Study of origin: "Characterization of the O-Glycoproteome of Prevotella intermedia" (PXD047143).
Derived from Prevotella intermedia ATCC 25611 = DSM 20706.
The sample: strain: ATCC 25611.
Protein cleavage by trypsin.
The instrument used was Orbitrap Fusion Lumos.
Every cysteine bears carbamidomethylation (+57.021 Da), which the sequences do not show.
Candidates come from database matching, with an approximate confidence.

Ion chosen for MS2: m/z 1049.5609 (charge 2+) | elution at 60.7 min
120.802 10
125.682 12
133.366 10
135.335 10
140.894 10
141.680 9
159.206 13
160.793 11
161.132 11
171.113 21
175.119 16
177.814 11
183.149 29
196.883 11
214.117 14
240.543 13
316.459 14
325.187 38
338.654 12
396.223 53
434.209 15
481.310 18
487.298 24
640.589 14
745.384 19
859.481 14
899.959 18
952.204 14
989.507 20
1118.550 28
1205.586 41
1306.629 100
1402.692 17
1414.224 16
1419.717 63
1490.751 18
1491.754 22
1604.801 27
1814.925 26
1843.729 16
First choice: VALPLNALTSEMLEEALQR - 0.99
Modifications: none
Molecular formula: C91H156N24O30S
Calculated mass: 2097.1140 Da
Error: -3.2 ppm
Bonds covered: 12 of 18
Order taken from the database: V1-A2, P4-L5, M12-L13, A16-Q18
Fragment matches:
m/z 171.113: b2
m/z 175.119: y1
m/z 325.187: internal PLN
m/z 396.223: internal PLNA
m/z 487.298: y4
m/z 745.384: y6
m/z 989.507: y8
m/z 1118.550: y9
m/z 1205.586: y10
m/z 1306.629: y11
m/z 1402.692: y12-NH3
m/z 1419.717: y12
m/z 1490.751: y13
m/z 1491.754: y13 M+1
m/z 1604.801: y14
m/z 1814.925: y16